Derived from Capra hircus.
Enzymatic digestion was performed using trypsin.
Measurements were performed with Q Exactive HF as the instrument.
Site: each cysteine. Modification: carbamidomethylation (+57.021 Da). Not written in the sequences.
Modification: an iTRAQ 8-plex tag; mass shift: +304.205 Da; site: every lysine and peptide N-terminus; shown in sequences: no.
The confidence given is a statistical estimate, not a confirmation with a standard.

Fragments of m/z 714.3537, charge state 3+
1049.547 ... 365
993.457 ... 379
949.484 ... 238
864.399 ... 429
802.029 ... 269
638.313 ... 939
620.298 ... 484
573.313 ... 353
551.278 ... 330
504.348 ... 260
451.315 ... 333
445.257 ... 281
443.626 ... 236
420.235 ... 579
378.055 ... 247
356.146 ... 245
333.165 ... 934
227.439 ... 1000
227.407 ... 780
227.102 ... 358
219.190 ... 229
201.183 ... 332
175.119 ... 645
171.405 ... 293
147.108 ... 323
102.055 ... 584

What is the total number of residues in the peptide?
Number of residues: 16.

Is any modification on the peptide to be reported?
No, there is none to report.

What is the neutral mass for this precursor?
That works out to 2140.039 Da: (m/z − 1.00728) × 3.

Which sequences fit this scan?
DMSPEEVTDLFQAAQR (prob. 99%)

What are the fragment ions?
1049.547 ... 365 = y9
993.457 ... 379 = b6
949.484 ... 238 = ?
864.399 ... 429 = b5
802.029 ... 269 = ?
638.313 ... 939 = b3
620.298 ... 484 = b3-H2O
573.313 ... 353 = y5
551.278 ... 330 = b2
504.348 ... 260 = ?
451.315 ... 333 = ?
445.257 ... 281 = y4
443.626 ... 236 = ?
420.235 ... 579 = b1
378.055 ... 247 = ?
356.146 ... 245 = internal-PEE
333.165 ... 934 = ?
227.439 ... 1000 = ?
227.407 ... 780 = ?
227.102 ... 358 = internal-PE
219.190 ... 229 = ?
201.183 ... 332 = ?
175.119 ... 645 = y1
171.405 ... 293 = ?
147.108 ... 323 = ?
102.055 ... 584 = E immonium

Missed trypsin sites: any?
No missed sites.

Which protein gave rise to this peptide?
Bis(5'-adenosyl)-triphosphatase (A0A452EWX0), residues 46 to 61.